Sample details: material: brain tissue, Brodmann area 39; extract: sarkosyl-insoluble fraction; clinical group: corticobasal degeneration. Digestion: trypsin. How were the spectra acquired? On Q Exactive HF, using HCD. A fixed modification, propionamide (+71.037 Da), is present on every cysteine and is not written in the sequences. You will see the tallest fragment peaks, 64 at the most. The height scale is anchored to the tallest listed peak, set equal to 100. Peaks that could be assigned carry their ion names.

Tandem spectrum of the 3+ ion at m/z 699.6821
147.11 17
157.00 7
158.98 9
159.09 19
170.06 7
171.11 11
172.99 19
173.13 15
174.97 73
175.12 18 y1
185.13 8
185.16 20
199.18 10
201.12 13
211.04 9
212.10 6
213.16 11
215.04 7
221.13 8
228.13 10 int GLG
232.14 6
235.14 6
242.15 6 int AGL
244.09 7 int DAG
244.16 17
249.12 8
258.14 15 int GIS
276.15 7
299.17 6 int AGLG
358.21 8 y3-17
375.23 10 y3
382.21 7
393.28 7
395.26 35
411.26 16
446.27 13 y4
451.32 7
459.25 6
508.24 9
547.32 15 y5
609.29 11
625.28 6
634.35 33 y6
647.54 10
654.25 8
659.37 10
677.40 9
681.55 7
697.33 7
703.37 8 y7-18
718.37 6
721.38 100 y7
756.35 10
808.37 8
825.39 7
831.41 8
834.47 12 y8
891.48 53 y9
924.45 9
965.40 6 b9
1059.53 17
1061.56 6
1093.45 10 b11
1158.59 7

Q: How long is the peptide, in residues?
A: 21 residues.

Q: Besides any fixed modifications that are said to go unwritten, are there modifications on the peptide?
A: No reportable modification.

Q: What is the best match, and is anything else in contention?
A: AGAFCLSEDAGLGISSTASLR
Match confidence: secure, 99%

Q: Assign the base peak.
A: The peak at m/z 721.38 is y7: the last 7 residues (SSTASLR), charge 1+.

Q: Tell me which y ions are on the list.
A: y1, y3, y4, y5, y6, y7, y8 and y9.

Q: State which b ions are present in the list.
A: b9 and b11.